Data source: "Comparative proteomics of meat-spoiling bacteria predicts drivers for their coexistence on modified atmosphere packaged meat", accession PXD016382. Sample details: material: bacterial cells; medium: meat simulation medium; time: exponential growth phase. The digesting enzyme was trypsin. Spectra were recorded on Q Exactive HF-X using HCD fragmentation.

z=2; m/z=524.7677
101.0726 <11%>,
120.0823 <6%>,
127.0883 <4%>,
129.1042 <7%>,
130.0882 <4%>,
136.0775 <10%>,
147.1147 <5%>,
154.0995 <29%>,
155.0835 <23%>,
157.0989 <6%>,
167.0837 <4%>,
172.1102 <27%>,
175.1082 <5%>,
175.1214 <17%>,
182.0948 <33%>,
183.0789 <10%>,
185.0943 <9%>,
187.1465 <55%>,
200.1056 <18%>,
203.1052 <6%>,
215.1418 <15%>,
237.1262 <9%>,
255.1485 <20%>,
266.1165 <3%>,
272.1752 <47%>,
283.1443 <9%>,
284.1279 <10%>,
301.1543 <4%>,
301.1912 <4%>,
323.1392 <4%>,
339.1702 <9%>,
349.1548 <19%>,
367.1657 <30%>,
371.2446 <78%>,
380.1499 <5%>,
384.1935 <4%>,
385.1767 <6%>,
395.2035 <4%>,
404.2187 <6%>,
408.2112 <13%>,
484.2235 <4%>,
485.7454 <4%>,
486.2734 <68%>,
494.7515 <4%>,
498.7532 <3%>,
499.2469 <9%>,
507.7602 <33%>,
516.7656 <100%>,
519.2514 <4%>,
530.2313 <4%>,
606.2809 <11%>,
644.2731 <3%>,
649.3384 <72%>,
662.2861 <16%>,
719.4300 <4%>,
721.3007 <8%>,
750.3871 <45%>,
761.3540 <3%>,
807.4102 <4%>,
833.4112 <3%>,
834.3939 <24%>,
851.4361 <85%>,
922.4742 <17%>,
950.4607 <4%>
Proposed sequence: TILDSN[+0.9840]GAEK (0.80)
Fragment ions:
y1: 147.1147
y4: 404.2187
y5: 519.2514
y6: 606.2809
y8: 834.3939
b2: 215.1418
y1-H2O: 129.1042
y1-NH3: 130.0882
a2: 187.1465